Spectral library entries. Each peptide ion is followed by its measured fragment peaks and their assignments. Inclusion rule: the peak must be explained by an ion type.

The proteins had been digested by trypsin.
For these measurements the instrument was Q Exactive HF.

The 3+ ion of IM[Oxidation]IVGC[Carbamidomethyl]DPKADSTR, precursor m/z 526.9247
175.119	0.214 y1
197.128	0.162 b2-CH4SO
226.154	0.203 internal PK
233.131	0.213 a2
261.126	0.599 b2
341.182	0.503 internal DPK
363.197	0.648 y3
387.707	0.871 y7^2
549.261	0.694 y5
553.749	0.520 y10^2
603.281	0.497 y11^2
677.358	0.188 y6
774.400	1.000 y7
1106.491	0.254 y10
Certainty: confident

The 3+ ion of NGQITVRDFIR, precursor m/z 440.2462
155.045	0.038 b2-NH3
158.092	0.070 y1-NH3
172.071	0.206 b2
175.119	0.531 y1
186.088	0.066 internal GQ
283.104	0.174 b3-NH3
300.129	0.058 b3
353.705	0.095 y5^2
403.237	0.262 y6^2
435.270	0.432 y3
453.761	1.000 y7^2
510.304	0.761 y8^2
550.298	0.168 y4
565.817	0.261 y9-NH3^2
574.332	0.202 y9^2
602.842	0.299 y10^2
689.371	0.092 y5-NH3
788.434	0.091 y6-NH3
889.486	0.261 y7-NH3
Certainty: probable
Other candidates: NGQLTVRDFIR, unlikely

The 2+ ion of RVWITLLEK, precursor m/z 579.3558
197.128	0.031 internal IT-H2O
215.139	0.039 internal IT
243.134	0.051 internal LE
258.144	0.696 y2-H2O
276.155	0.379 y2
389.239	0.185 y3
442.260	0.050 b3
555.340	0.073 b4
603.375	0.043 y5
628.395	0.058 a5
638.377	0.201 b5-H2O
656.386	0.371 b5
741.479	0.297 a6
752.444	0.047 b6-NH3
769.471	1.000 b6
854.560	0.394 a7
882.555	0.431 b7
1011.600	0.395 b8
Certainty: confident

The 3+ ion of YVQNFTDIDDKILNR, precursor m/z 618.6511
235.143	1.000 a2
263.138	0.111 b2
402.245	0.418 y3
515.331	0.166 y4
643.430	0.125 y5
873.478	0.421 y7
1101.593	0.139 y9
1202.618	0.121 y10
Certainty: confident

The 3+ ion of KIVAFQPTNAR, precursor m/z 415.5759
158.092	0.046 y1-NH3
175.119	0.172 y1
279.652	0.047 y5^2
341.253	0.121 b3
360.199	0.065 y3
384.295	0.062 a4
412.292	0.435 b4
461.248	0.285 y4
540.285	0.211 y5-H2O
541.275	0.080 y5-NH3
558.300	1.000 y5
669.336	0.065 y6-NH3
Certainty: confident